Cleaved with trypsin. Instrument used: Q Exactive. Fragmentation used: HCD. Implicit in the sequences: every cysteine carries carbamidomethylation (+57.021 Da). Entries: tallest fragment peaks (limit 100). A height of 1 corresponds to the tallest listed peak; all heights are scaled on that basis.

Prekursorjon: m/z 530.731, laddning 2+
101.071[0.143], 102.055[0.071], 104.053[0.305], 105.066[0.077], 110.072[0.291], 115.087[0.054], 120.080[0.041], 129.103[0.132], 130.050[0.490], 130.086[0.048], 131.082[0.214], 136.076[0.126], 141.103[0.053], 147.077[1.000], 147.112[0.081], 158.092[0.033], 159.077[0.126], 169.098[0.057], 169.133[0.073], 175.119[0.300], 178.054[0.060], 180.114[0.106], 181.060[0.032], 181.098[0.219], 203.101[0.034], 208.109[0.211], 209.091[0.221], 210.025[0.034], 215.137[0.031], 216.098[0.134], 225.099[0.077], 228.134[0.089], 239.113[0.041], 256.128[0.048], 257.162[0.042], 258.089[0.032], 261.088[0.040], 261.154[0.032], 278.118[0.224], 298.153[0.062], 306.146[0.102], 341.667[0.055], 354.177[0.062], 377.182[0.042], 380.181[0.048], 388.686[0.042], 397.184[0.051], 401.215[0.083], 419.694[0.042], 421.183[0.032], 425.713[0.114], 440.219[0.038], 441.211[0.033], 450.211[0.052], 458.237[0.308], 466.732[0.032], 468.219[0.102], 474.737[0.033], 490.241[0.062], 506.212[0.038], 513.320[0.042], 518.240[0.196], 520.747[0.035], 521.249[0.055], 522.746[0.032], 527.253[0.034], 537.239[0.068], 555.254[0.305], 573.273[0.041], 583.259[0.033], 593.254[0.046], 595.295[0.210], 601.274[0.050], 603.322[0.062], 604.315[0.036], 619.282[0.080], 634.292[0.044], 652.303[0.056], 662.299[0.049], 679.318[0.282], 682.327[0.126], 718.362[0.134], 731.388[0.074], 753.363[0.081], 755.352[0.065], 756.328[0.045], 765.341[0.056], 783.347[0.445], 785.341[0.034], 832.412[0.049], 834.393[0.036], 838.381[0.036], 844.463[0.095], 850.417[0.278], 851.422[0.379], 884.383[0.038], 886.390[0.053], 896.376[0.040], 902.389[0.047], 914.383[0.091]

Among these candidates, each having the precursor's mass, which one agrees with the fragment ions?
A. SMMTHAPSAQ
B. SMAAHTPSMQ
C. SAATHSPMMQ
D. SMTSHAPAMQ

Best fit: C

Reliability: near certain
Peak identities: 147.077 y1, 130.050 y1-NH3, 783.347 b8, 104.053 Imm-M, 555.254 b6, 110.072 Imm-H, 278.118 y2, 131.082 a2, 101.071 Imm-Q, 159.077 b2, 468.219 b5, 914.383 b9, 537.239 b6-H2O, 755.352 a8, 652.303 b7, 765.341 b8-H2O, 886.390 a9, 450.211 b5-H2O, 397.184 int(ATHS), 902.389 y8, 634.292 b7-H2O, 261.088 y2-NH3, 896.376 b9-H2O, 884.383 y8-H2O, 506.212 y4